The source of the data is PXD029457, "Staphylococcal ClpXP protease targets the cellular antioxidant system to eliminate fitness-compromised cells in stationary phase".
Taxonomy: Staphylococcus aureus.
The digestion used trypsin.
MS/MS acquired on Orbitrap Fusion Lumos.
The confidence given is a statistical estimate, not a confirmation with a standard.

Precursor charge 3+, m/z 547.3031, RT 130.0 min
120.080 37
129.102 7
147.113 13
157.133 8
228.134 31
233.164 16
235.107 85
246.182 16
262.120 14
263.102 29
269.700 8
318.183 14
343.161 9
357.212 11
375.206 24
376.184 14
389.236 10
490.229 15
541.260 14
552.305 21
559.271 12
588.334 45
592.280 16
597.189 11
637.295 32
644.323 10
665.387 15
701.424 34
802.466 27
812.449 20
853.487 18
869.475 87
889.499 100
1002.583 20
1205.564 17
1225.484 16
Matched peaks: imm F 120.080; y1-H2O 129.102; y1 147.113; IGF internal 318.183; y3 389.236; b6-H2O 541.260; y4 552.305; b6 559.271; y5 665.387; y6 812.449; y7 869.475
Ranked matches: {"SSAIEAVIGFLYLEK": "confident, 99%"}
Elemental formula: C77H122N16O23; Monoisotopic mass: 1638.8869 Da; Mass error: +0.4 ppm; Explained intensity: 29%; Backbone bonds with an ion: 7 of 14; Order taken from the database: S1-A6, V7-I8, L13-E14
Probably co-isolated: DFINFLSTLNVEVK (3+, m/z 546.96): y2 246.182; b2 263.102; b3 376.184; b4 490.229; y5 588.334; b5 637.295; y7 802.466; y8 889.499; y9 1002.583